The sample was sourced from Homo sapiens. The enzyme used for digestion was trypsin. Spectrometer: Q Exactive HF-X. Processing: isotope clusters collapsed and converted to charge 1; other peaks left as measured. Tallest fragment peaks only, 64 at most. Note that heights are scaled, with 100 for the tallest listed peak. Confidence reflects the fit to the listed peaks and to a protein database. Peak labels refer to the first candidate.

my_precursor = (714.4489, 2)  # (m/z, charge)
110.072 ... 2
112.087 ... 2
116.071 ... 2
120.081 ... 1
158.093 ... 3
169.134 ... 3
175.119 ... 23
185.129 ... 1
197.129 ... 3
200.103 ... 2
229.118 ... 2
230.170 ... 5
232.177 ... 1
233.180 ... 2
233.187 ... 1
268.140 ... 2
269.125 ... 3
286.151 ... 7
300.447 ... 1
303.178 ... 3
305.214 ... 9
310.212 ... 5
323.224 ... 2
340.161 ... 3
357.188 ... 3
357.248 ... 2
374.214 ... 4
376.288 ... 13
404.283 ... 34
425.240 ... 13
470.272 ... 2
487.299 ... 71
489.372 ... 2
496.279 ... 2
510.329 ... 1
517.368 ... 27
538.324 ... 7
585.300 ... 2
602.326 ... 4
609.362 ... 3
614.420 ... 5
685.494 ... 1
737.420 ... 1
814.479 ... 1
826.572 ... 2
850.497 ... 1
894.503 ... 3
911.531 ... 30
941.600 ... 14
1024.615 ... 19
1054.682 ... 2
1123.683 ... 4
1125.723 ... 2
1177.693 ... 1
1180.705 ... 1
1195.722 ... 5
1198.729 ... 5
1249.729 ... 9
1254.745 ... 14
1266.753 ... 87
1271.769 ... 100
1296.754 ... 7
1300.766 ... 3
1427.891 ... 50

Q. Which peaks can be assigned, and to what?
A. y4 (487.299), precursor (1427.891), b1 (404.283), y8 (911.531), b2 (517.368), y1 (175.119), y9 (1024.615), b6 (941.600), internal PVLD (425.240), a1 (376.288), cleaved tag (305.214), internal PVLDL (538.324), y2-NH3 (286.151), b3 (614.420), internal LPV (310.212), y3 (374.214), y5 (602.326), y2 (303.178), internal PVLDLA (609.362), y1-NH3 (158.093), internal PV (197.129), y3-NH3 (357.188), y8-NH3 (894.503), internal PV-CO (169.134), y5-NH3 (585.300), internal AQ (200.103), b5 (826.572), y4-NH3 (470.272), R-NH3 immonium (112.087), b7 (1054.682), internal LD (229.118), b8 (1125.723), a2 (489.372), y7 (814.479), internal LA (185.129)

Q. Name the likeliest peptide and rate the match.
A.
#1 [TMTpro]-VLPVLDLAQR, probability 0.99

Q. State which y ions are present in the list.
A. y1, y2, y3, y4, y5, y7, y8 and y9.

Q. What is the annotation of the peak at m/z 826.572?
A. m/z 826.572 = b5; the first 5 residues (VLPVL), charge 1+.